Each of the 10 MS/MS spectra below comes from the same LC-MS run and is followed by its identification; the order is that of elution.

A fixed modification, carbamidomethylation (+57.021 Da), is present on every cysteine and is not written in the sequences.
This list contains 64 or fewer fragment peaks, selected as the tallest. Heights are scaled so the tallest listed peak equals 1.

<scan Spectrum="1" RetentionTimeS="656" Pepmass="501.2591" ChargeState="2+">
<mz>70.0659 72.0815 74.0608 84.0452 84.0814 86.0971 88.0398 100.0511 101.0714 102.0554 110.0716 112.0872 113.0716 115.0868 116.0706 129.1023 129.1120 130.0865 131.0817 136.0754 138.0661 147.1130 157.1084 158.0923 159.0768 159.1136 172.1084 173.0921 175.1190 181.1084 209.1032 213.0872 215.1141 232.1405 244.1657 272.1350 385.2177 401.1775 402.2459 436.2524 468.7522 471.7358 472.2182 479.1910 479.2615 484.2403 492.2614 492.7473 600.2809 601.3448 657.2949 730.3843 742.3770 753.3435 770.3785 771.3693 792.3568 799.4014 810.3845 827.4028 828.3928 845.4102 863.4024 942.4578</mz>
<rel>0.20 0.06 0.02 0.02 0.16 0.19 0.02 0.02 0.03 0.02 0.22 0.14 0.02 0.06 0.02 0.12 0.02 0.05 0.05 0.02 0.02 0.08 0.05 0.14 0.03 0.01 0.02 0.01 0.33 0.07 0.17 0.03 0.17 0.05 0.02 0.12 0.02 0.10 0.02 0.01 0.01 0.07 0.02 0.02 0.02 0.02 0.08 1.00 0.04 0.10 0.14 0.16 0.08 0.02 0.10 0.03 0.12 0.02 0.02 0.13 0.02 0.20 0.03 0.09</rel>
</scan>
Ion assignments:
ion	m/z
immonium E-H2O	84.05
immonium L/I	86.10
immonium D	88.04
immonium Q	101.07
immonium E	102.06
immonium R-NH3	112.09
a1	129.11
y1-H2O	157.11
y1-NH3	158.09
y1	175.12
y2-NH3	215.11
y2	232.14
b2	272.14
y4-NH3	385.22
b3	401.18
y4	402.25
b4	472.22
p-NH3(2+)	492.75
y6	601.34
b6	657.29
y7	730.38
b7	770.38
a8	799.40
b8	827.40
y8-NH3	828.39
y8	845.41
Possible sequences:
#1 RDEAQGIGR (0.99)
Measured neutral mass: 1000.504 Da

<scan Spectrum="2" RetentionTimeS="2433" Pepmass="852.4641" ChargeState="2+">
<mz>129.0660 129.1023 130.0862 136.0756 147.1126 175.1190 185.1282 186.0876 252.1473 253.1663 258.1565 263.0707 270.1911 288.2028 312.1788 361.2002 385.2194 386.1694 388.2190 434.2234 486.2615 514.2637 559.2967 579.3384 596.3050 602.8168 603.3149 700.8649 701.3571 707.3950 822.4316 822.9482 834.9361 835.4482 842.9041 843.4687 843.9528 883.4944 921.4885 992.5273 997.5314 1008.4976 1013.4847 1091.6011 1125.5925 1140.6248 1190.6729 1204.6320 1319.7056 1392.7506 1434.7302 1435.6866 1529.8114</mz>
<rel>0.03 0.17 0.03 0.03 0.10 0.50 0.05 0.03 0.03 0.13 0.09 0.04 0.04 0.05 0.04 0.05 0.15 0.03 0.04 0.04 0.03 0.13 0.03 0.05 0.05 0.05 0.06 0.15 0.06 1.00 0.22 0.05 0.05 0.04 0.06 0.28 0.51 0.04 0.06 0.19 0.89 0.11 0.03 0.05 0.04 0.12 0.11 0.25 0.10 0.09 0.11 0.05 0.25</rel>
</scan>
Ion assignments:
ion	m/z
GA internal	129.07
y1	175.12
b2-NH3	253.17
b2	270.19
y2	312.18
b3	385.22
b4	514.26
y5	579.34
b5-NH3	596.31
b12-H2O(2+)	602.82
b12-NH3(2+)	603.31
y7	707.40
y8	822.43
p-H2O(2+)	843.47
p-NH3(2+)	843.95
y9	921.49
y10	992.53
b9	997.53
y11	1091.60
b11	1125.59
y12	1190.67
b12-H2O	1204.63
y13	1319.71
b14	1392.75
y14	1434.73
b15	1529.81
Possible sequences:
#1 IRDEVVAVDGAPAVHR (0.99)
Measured neutral mass: 1702.914 Da

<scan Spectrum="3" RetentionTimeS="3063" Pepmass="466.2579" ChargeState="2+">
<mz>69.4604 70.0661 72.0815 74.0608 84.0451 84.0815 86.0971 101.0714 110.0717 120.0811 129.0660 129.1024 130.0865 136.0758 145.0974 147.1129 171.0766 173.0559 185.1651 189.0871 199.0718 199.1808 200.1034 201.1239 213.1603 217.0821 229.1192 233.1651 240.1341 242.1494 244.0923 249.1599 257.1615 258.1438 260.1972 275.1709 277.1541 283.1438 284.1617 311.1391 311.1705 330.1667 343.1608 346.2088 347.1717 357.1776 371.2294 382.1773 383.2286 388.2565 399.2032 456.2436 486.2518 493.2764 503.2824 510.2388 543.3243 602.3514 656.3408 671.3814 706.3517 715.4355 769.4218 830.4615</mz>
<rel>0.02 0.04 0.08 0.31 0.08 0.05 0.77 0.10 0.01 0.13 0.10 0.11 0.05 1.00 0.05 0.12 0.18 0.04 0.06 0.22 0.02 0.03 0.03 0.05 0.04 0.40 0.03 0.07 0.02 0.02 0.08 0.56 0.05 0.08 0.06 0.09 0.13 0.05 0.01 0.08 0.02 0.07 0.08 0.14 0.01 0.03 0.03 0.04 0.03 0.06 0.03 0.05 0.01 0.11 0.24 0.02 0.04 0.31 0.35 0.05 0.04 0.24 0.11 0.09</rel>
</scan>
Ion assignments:
ion	m/z
immonium V	72.08
a1	74.06
immonium Q-NH3	84.05
immonium K-NH3	84.08
immonium L/I	86.10
immonium Q	101.07
y1-H2O	129.10
y1-NH3	130.09
y1	147.11
LV-CO internal	185.17
a2	189.09
b2-H2O	199.07
DL-CO internal	201.12
LV internal	213.16
b2	217.08
DL internal	229.12
QL internal	242.15
DQ internal	244.09
y2	260.20
b3	330.17
VDQ internal	343.16
DQL internal	357.18
y3-NH3	371.23
y3	388.26
LVDQ internal	456.24
y4-NH3	486.25
y4	503.28
y5	602.35
y6	715.44
y7	830.46
Possible sequences:
#1 TDLVDQLK (0.99)
Measured neutral mass: 930.501 Da
Probably co-isolated: YLYFAQK (2+), giving y2 275.17, b2 277.15, y3 346.21, y4 493.28, y5 656.34, y6 769.42

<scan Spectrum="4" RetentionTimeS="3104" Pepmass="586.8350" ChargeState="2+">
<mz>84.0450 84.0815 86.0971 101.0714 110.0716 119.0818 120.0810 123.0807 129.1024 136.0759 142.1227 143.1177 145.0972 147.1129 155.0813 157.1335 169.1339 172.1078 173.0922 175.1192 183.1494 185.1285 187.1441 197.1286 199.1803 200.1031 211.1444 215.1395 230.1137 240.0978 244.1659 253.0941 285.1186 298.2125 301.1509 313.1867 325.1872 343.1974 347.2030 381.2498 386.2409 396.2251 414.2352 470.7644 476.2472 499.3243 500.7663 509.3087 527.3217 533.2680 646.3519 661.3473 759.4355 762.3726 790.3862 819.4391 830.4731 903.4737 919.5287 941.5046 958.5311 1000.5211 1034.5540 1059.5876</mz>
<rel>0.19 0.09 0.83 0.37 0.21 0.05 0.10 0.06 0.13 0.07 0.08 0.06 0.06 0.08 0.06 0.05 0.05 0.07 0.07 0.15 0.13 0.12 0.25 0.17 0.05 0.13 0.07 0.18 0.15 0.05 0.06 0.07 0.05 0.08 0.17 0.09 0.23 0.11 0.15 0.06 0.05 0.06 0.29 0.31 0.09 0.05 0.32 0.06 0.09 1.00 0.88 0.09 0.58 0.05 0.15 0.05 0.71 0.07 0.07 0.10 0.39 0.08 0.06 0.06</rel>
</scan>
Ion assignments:
ion	m/z
immonium E-H2O	84.05
immonium L/I	86.10
immonium Q	101.07
AT-CO internal	145.10
AT-H2O internal	155.08
AL-CO internal	157.13
QA-CO internal	172.11
AT internal	173.09
y1	175.12
AL internal	185.13
a2	187.14
b2-H2O	197.13
QA internal	200.10
b2	215.14
TQ internal	230.11
ALL internal	298.21
TQA internal	301.15
QAL internal	313.19
b3-H2O	325.19
b3	343.20
y3	347.20
a4	386.24
b4-H2O	396.23
b4	414.24
y9-H2O(2+)	470.76
y4	476.25
a5	499.32
b5-H2O	509.31
b5	527.32
y5	533.27
y6	646.35
y7	759.44
y8	830.47
y9-NH3	941.50
y9	958.53
y10	1059.59
Possible sequences:
#1 LTQALLGEATR (0.99)
Measured neutral mass: 1171.655 Da

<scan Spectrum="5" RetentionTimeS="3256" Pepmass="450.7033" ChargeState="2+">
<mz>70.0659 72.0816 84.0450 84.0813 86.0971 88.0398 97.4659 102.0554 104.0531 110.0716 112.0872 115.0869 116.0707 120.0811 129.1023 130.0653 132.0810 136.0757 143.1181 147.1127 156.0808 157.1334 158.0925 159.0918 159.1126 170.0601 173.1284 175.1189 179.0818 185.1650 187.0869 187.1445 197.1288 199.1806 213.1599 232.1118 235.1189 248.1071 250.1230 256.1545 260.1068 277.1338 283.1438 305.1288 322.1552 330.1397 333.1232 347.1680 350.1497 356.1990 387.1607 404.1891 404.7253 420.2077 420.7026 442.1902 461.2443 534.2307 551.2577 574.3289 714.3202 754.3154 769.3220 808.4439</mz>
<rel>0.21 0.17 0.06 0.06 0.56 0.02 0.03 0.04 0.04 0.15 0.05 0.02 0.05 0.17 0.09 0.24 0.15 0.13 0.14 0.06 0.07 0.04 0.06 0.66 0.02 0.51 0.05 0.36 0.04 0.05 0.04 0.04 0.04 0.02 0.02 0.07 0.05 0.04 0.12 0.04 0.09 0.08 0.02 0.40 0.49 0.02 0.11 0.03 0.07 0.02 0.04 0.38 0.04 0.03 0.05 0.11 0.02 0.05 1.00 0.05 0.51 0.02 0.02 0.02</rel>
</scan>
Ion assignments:
ion	m/z
immonium D	88.04
immonium R-NH3	112.09
immonium F	120.08
immonium Y	136.08
y1-NH3	158.09
immonium W	159.09
y1	175.12
a2	322.16
y3-NH3	330.14
y3	347.17
b2	350.15
y4-NH3	387.16
y4	404.19
p-NH3(2+)	442.19
y5-NH3	534.23
y5	551.26
y6	714.32
Possible sequences:
#1 WYFGGDR (0.99)
Measured neutral mass: 899.392 Da

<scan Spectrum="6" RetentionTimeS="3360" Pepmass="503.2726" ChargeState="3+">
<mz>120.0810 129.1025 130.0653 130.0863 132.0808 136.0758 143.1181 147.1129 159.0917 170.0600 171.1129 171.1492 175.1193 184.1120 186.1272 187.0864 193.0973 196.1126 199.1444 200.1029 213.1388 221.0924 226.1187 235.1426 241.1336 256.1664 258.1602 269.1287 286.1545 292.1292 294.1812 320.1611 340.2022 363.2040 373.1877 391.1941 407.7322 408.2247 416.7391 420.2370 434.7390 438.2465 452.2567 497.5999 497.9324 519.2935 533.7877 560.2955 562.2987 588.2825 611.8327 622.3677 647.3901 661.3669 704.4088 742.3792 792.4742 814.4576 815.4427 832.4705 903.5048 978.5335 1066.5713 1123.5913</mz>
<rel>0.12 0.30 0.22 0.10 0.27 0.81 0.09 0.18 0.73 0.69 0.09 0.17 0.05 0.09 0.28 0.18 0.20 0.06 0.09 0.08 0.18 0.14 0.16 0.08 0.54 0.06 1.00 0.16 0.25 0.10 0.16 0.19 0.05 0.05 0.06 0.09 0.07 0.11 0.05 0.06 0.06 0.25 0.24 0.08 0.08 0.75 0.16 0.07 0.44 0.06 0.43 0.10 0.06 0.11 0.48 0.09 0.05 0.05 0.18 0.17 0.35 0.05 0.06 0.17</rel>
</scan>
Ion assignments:
ion	m/z
immonium F	120.08
y1-H2O	129.10
y1-NH3	130.09
immonium Y	136.08
y1	147.11
immonium W	159.09
VV-CO internal	171.15
GY-CO internal	193.10
VV internal	199.14
AQ internal	200.10
GY internal	221.09
PQ internal	226.12
VVG internal	256.17
a2	258.16
b2	286.15
GYA internal	292.13
y2	294.18
VGY internal	320.16
PQF internal	373.19
y7-NH3(2+)	408.22
y7(2+)	416.74
y8(2+)	452.26
p-NH3(3+)	497.60
p-NH3(3+) 13C	497.93
y4	519.29
y9(2+)	533.79
y10(2+)	562.30
y11(2+)	611.83
y5	647.39
y12(2+)	661.37
y6	704.41
y7-NH3	815.44
y7	832.47
y8	903.50
y9	1066.57
y10	1123.59
Possible sequences:
#1 WVVGYAQGKPQFK (0.99)
Measured neutral mass: 1506.796 Da

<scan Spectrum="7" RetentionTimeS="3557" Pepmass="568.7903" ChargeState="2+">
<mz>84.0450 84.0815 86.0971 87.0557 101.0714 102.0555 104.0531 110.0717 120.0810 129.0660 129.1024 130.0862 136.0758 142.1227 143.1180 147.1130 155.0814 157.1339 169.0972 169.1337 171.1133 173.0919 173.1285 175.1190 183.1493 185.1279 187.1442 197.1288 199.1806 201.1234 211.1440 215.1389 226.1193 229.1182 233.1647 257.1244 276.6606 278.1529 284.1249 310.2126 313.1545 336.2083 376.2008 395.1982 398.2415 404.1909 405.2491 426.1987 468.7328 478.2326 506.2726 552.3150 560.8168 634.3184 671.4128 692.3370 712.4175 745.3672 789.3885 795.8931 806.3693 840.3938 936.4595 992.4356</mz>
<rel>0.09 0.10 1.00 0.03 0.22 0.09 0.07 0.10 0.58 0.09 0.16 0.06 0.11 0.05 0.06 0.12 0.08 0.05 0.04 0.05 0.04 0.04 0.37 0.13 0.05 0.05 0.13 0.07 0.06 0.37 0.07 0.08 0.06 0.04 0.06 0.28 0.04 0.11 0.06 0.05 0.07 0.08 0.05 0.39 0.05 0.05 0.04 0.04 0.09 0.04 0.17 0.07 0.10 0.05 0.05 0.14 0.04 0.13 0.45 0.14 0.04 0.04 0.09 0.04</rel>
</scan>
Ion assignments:
ion	m/z
immonium E-H2O	84.05
immonium L/I	86.10
immonium E	102.06
immonium F	120.08
immonium Y	136.08
PG internal	155.08
a2	173.13
y1	175.12
b2	201.12
PGE internal	284.12
y7(2+)	395.20
y8(2+)	468.73
y4	506.27
y6	692.34
y7	789.39
y8	936.46
Possible sequences:
#1 SIFPGEPYAR (0.98)
Measured neutral mass: 1135.566 Da

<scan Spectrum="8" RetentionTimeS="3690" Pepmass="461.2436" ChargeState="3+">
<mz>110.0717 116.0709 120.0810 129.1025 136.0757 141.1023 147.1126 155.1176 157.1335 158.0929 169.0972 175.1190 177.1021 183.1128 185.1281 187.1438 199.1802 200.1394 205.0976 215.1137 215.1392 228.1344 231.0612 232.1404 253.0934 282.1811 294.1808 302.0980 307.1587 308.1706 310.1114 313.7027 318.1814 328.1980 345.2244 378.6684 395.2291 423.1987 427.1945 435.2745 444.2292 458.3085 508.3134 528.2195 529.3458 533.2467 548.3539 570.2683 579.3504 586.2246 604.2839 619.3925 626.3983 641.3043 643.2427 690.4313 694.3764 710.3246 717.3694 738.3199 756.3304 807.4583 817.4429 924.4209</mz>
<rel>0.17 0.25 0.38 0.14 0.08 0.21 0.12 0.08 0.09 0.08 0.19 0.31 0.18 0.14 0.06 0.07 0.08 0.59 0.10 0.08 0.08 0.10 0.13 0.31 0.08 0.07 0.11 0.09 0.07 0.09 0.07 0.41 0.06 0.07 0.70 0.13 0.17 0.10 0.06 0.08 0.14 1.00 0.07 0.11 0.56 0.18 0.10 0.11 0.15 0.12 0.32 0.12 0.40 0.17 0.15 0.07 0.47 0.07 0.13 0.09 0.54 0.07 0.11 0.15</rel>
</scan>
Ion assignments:
ion	m/z
immonium H	110.07
immonium F	120.08
PA-CO internal	141.10
AL-CO internal	157.13
y1-NH3	158.09
PA internal	169.10
y1	175.12
AL internal	185.13
y2-NH3	215.11
y2	232.14
HD internal	253.09
PAL internal	282.18
b3	308.17
y6(2+)	313.70
y3-NH3	328.20
y3	345.22
b7(2+)	378.67
b4	423.20
b8(2+)	427.19
y4	458.31
y5	529.35
b5	570.27
y6	626.40
b6	641.30
b7-H2O	738.32
b7	756.33
b9	924.42
Possible sequences:
#1 IGHDFADPALLGR (0.99)
Measured neutral mass: 1380.709 Da

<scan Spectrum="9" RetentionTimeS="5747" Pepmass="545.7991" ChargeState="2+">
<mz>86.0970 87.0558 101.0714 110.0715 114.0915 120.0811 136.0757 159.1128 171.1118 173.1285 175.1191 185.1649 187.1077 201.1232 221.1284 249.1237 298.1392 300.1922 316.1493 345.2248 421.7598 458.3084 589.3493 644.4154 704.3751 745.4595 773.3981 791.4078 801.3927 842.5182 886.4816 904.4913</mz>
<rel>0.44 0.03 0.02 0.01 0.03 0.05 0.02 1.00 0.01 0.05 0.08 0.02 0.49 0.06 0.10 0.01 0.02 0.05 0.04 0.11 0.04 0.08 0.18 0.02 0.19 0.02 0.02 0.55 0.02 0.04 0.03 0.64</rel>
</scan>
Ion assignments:
ion	m/z
immonium L/I	86.10
a2	159.11
LG internal	171.11
LS-CO internal	173.13
y1	175.12
b2	187.11
LS internal	201.12
LSD-H2O internal	298.14
b3	300.19
LSD internal	316.15
y3	345.22
y4	458.31
y5	589.35
y6	704.38
y7-H2O	773.40
y7	791.41
y8-H2O	886.48
y8	904.49
Possible sequences:
#1 SVLSDMLGLR (0.99)
Measured neutral mass: 1089.584 Da

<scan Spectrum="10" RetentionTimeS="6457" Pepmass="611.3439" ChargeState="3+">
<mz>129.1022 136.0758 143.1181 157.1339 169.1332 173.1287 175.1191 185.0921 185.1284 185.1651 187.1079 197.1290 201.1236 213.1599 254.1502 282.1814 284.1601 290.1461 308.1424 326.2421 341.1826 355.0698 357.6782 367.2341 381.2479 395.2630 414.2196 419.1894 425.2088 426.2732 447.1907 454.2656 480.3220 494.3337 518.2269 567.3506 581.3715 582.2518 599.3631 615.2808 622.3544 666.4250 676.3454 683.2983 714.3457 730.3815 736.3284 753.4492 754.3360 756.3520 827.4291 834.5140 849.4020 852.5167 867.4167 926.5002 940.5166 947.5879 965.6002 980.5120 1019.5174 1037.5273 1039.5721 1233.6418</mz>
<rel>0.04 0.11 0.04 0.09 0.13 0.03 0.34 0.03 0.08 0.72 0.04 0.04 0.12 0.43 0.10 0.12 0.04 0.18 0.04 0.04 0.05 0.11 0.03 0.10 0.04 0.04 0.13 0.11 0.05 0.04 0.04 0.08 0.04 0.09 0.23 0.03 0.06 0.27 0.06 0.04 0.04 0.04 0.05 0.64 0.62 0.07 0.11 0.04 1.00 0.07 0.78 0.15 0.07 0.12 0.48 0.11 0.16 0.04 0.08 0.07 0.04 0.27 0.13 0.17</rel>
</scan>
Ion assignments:
ion	m/z
immonium Y	136.08
IA-CO internal	157.13
PV-CO internal	169.13
LS-CO internal	173.13
y1	175.12
SP internal	185.09
IA internal	185.13
a2	185.17
SV internal	187.11
PV internal	197.13
LS internal	201.12
b2	213.16
PVG internal	254.15
VSP internal	284.16
y2	290.15
b3	326.24
SPVG internal	341.18
PVGI internal	367.23
b4-H2O	395.26
y3	419.19
y7-H2O(2+)	425.21
b5-H2O	494.33
b6-H2O	581.37
y4	582.25
y5	683.30
y6-H2O	736.33
y6	754.34
b9-H2O	834.51
y7-H2O	849.40
b9	852.52
y7	867.42
b10-H2O	947.59
b10	965.60
y8	980.51
y9-H2O	1019.52
y9	1037.53
y11	1233.64
Possible sequences:
#1 IVLSVSPVGIIATYEDR (0.99)
Measured neutral mass: 1831.010 Da

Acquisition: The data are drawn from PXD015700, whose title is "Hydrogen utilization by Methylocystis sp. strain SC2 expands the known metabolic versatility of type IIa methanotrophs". Organism(s): Methylocystis hydrogenophila. Experimental condition: strain: SC2; material: cells. Proteins were subjected to digestion with trypsin. For these measurements the instrument was Q Exactive.